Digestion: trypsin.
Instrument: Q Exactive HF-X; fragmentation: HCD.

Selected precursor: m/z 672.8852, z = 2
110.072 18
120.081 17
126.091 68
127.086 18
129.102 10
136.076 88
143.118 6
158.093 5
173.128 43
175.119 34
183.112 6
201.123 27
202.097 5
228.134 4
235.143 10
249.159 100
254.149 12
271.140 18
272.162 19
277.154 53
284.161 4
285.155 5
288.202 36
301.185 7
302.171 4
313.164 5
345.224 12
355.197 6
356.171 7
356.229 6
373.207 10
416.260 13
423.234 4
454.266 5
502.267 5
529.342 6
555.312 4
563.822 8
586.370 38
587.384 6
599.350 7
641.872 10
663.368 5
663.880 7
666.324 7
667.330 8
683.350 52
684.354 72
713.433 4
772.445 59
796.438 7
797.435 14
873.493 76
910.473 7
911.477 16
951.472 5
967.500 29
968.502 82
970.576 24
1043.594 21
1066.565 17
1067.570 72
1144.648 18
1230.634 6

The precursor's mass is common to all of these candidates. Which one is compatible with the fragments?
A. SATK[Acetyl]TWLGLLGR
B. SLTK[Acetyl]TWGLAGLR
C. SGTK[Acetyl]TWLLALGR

Chosen: B (SLTK[Acetyl]TWGLAGLR). Count the b and y ions that match: 2 for A, 12 for B and 4 for C.

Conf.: high, 99%
Assignments: 126.091: K(ac)-NH3 immonium, 143.118: K(ac) immonium, 158.093: y1-NH3+, 173.128: a2+, 175.119: y1+, 183.112: b2-H2O+, 201.123: b2+, 284.161: b3-H2O+, 288.202: y2+, 302.171: b3+, 345.224: y3+, 355.197: int(TK[Acetyl]T-H2O), 373.207: int(TK[Acetyl]T), 416.260: y4+, 454.266: b4-H2O+, 529.342: y5+, 555.312: b5-H2O+, 563.822: y10-H2O++, 586.370: y6+, 663.880: parent-H2O++, 772.445: y7+, 873.493: y8+, 1043.594: y9+, 1144.648: y10+